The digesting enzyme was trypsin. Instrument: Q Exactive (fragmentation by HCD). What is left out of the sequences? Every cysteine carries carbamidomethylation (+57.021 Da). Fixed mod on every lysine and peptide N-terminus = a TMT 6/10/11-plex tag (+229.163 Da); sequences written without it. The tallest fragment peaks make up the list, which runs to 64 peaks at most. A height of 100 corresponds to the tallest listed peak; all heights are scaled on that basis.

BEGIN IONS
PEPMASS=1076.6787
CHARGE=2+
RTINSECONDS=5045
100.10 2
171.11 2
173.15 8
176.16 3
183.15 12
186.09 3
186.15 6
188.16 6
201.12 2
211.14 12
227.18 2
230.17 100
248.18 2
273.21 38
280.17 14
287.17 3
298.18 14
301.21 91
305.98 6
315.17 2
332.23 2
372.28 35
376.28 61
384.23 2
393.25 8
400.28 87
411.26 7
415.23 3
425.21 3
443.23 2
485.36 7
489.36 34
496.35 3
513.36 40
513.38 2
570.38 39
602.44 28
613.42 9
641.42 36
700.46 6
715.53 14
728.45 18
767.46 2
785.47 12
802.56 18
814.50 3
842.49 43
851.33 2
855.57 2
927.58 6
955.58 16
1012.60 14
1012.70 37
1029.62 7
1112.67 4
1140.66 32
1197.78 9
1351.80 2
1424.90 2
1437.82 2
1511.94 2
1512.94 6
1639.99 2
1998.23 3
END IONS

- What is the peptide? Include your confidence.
  AVLGASGGIGQPLSLLLK
How sure: confident

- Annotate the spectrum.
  {"y1+": 376.28, "y2+": 489.36, "y3+": 602.44, "y4+": 715.53, "y5+": 802.56, "y7+": 1012.70, "y9+": 1197.78, "y12+": 1424.90, "y13+": 1511.94, "y15+": 1639.99, "b1+": 301.21, "b2+": 400.28, "b3+": 513.36, "b4+": 570.38, "b5+": 641.42, "b6+": 728.45, "b7+": 785.47, "b8+": 842.49, "b9+": 955.58, "b10+": 1012.60, "b11+": 1140.66, "b14+": 1437.82, "b7-H2O+": 767.46, "a1+": 273.21, "a2+": 372.28, "a3+": 485.36, "a5+": 613.42, "a6+": 700.46, "a8+": 814.50, "a9+": 927.58, "a11+": 1112.67, "int. LG": 171.11, "int. PL-CO": 183.15, "int. GQ": 186.09, "int. LS": 201.12, "int. PL": 211.14, "int. LL": 227.18, "int. PLS-H2O": 280.17, "int. PLS": 298.18, "int. SGGI": 315.17, "int. PLSL": 411.26, "intact tag": 230.17}